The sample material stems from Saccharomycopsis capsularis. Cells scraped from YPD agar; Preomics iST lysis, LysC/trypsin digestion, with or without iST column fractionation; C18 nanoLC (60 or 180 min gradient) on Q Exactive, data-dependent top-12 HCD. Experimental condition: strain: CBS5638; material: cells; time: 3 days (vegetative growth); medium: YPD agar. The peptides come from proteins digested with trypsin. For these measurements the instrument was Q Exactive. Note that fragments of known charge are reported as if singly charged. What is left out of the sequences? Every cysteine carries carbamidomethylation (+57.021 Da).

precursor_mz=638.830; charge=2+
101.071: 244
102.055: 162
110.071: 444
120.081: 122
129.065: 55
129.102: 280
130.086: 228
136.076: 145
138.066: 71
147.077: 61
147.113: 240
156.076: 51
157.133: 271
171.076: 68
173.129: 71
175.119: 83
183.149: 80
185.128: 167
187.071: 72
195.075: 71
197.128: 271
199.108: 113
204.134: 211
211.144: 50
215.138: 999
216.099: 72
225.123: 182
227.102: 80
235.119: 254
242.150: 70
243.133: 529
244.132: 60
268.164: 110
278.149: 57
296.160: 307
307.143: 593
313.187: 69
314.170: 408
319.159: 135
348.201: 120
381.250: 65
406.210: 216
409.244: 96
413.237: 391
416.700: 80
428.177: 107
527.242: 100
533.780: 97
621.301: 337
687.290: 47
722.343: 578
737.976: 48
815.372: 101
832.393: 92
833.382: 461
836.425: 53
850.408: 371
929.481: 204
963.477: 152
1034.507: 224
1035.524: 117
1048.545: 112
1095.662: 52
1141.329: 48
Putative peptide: ELALQTSQVCK (prob. 0.99)
Theoretical neutral mass: 1275.6493 Da
Matched intensity: 60%
Bonds covered: 8 of 10
Protein match: ATP-dependent RNA helicase DHH1 (DASC09_008860, A0AAV5QFQ7)
Location: 109-119
Neutral mass: 1275.645 Da
Order not shown by the fragments: E1-L2, S7-Q8
Annotation: Imm-Q 101.071 | a1 102.055 | y1-H2O 129.102 | y1-NH3 130.086 | y1 147.113 | int. LA-CO 157.133 | int. LA 185.128 | a2 215.138 | int. SQ 216.099 | b2-H2O 225.123 | int. LQ 242.150 | b2 243.133 | b3-H2O 296.160 | y2 307.143 | int. ALQ 313.187 | b3 314.170 | y3 406.210 | b4-H2O 409.244 | y7-H2O^2+ 416.700 | y5 621.301 | y6 722.343 | y7-H2O 832.393 | y7-NH3 833.382 | y7 850.408